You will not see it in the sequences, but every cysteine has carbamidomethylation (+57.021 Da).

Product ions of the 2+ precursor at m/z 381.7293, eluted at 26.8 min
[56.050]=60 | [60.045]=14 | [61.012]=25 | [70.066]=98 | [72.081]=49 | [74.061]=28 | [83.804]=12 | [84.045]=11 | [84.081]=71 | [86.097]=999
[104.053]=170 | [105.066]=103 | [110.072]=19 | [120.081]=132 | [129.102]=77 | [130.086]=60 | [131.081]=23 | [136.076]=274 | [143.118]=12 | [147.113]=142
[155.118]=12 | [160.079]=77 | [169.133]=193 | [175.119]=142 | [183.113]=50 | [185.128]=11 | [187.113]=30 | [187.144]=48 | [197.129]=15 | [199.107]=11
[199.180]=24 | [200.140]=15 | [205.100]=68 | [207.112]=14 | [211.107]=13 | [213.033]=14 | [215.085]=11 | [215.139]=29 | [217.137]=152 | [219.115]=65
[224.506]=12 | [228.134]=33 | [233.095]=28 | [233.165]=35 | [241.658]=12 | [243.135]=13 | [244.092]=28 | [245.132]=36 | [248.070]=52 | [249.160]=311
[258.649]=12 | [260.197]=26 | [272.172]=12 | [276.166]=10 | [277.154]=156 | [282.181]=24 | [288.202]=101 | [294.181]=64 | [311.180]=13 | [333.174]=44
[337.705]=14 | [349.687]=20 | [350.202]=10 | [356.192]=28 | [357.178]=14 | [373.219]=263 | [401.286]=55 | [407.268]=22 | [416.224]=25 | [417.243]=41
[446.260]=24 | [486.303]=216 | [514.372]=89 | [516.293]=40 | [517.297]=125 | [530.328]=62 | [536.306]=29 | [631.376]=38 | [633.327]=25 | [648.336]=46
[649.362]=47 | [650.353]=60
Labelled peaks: y1 147.113, y2 260.197, y3 407.268, y6 649.362, b2 185.128, b4 356.192, y1-18 129.102, y1-17 130.086, p-17^2 373.219, K-17 immonium 84.081, L/I immonium 86.097, F immonium 120.081
Best hit: LAGNFLK
Estimated probability: 0.95
Other candidates: n/a
Backbone bonds with an ion: 5 of 6
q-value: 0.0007
Protein match: Virilizer N-terminal domain-containing protein (PSYICH_LOCUS15576, A0A9P0GLE0)
Organism: Psylliodes chrysocephalus
Order not fixed by the main ion series: G3-N4

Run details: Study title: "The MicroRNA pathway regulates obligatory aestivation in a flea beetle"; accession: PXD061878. Species of origin: Psylliodes chrysocephalus. Sample conditions: material: whole body, adult females (pool of 4). The proteins underwent trypsin digestion. MS/MS on Q Exactive, fragmentation by HCD.